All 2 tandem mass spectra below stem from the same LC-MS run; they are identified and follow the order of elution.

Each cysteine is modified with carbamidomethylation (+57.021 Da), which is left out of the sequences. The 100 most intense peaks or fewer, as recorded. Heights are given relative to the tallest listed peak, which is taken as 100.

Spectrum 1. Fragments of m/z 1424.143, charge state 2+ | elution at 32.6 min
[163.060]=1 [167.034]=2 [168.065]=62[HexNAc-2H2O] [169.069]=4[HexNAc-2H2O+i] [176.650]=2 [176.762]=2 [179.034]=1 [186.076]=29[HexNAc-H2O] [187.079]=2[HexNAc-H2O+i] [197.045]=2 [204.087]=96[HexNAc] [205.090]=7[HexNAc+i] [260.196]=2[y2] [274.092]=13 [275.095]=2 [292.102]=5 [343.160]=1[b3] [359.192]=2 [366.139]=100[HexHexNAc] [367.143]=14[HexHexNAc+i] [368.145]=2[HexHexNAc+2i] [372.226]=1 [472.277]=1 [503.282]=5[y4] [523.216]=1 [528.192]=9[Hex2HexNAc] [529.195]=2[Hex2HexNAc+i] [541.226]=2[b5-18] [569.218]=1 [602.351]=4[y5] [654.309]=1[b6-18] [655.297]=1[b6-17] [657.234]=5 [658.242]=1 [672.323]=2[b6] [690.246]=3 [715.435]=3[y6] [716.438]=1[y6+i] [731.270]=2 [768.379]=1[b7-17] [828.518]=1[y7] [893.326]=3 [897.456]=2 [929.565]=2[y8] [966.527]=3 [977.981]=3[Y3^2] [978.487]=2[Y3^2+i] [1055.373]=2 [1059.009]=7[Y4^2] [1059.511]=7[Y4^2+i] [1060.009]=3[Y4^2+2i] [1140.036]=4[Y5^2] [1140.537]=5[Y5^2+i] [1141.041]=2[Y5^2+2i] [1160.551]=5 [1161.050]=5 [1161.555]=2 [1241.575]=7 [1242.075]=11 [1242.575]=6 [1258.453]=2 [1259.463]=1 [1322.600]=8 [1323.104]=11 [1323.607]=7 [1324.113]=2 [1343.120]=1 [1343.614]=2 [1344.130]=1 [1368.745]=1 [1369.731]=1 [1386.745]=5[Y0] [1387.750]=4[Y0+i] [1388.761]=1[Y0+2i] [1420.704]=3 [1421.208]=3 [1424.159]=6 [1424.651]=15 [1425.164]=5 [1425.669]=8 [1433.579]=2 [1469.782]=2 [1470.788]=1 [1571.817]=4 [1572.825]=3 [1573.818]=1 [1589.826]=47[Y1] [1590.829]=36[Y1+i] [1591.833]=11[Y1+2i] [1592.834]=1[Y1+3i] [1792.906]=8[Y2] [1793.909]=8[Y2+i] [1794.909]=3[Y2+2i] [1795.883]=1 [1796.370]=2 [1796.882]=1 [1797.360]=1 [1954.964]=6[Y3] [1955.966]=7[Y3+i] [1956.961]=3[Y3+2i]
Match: EVNDTLLVNELK plus an N-glycan near 1461 Da; its composition is open (confidence 0.90)

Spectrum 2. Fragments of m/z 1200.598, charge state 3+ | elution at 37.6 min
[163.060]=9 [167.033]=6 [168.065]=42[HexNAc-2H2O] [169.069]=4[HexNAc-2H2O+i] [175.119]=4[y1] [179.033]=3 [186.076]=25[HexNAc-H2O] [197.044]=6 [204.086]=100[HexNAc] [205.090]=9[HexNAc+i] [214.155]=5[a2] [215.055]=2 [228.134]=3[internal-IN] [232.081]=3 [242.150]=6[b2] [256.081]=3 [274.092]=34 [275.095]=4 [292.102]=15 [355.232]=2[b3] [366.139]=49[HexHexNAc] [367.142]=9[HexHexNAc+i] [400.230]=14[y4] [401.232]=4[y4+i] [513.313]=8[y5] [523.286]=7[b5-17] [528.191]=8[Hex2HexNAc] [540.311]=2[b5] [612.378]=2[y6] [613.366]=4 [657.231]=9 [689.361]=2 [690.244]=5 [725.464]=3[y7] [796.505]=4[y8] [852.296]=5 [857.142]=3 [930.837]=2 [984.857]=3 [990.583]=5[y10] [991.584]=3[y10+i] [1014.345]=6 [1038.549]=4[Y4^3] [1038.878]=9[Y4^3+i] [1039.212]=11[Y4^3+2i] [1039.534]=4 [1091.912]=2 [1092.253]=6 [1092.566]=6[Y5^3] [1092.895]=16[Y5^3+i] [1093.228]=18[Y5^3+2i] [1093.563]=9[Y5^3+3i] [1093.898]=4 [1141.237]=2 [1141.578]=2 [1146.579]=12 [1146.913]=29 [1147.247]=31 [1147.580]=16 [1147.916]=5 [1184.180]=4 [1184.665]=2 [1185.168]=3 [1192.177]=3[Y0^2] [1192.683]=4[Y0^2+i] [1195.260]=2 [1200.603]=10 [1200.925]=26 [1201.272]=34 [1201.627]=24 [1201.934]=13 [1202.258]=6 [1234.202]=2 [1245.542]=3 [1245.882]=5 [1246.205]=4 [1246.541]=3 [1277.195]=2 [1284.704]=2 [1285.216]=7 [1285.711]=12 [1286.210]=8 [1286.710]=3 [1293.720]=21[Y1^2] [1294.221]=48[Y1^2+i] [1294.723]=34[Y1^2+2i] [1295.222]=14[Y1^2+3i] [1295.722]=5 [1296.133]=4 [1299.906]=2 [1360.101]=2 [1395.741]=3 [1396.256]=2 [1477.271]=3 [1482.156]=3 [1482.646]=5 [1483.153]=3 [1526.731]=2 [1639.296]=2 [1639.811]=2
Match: QLINALQINNTAVGHALVLPAGR plus an N-glycan near 1216 Da; its composition is open (confidence 0.90)

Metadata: Tissue samples come in paired C and N pieces from nine donors (G2–G10), possibly cancer and adjacent normal tissue. Plasma and RB samples were processed in triplicate with additional pretreatment variants (SMSC, RPR). The peptides come from proteins digested with trypsin. Tandem mass spectra were obtained by HCD.